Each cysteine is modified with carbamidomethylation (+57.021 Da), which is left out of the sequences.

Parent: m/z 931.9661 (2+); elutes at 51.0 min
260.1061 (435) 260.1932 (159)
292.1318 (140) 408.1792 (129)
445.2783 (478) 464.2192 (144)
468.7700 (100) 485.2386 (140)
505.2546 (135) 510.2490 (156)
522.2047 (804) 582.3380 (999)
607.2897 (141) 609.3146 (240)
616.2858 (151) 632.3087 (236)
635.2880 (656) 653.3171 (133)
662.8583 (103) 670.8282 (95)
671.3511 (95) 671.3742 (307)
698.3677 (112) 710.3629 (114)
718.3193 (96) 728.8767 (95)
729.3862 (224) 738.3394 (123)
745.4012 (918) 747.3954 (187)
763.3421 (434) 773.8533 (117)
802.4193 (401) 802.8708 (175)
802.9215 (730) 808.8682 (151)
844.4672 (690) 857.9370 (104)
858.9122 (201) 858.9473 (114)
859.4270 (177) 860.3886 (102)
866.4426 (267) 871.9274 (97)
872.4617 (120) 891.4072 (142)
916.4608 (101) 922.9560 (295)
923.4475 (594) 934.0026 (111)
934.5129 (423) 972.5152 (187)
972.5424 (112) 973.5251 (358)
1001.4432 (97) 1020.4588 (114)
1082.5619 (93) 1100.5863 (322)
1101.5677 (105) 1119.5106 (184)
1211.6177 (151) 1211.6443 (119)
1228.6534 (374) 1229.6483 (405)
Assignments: 260.1061: b2, 260.1932: y2, 445.2783: y4, 485.2386: int. DLQQ, 522.2047: b4, 582.3380: y5, 607.2897: a5, 635.2880: b5, 662.8583: y11-NH3^2+, 671.3742: y11^2+, 728.8767: y12^2+, 738.3394: b12^2+, 745.4012: y6, 763.3421: b6, 802.4193: y13^2+, 802.9215: y13^2+ M+1, 844.4672: y7, 857.9370: y14-NH3^2+, 858.9122: b14^2+, 866.4426: y14^2+, 891.4072: b7, 922.9560: parent-H2O^2+, 923.4475: parent-NH3^2+, 972.5152: y8, 1001.4432: b8-H2O, 1100.5863: y9, 1211.6177: y10-NH3, 1228.6534: y10, 1229.6483: y10 M+1
Top hit: MQFDLQQQVYHGQLK
ID confidence: 99%
Modifications: none
Formula: C83H127N23O24S
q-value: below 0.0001
Observed mass: 1861.918 Da

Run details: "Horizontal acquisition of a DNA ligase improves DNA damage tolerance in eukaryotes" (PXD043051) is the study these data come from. This one is from Adineta vaga. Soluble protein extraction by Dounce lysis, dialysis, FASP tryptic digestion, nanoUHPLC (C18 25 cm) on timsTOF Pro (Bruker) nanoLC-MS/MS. Sample conditions: material: whole animal soluble protein extract. The proteins had been digested by trypsin. Acquisition instrument: timsTOF Pro.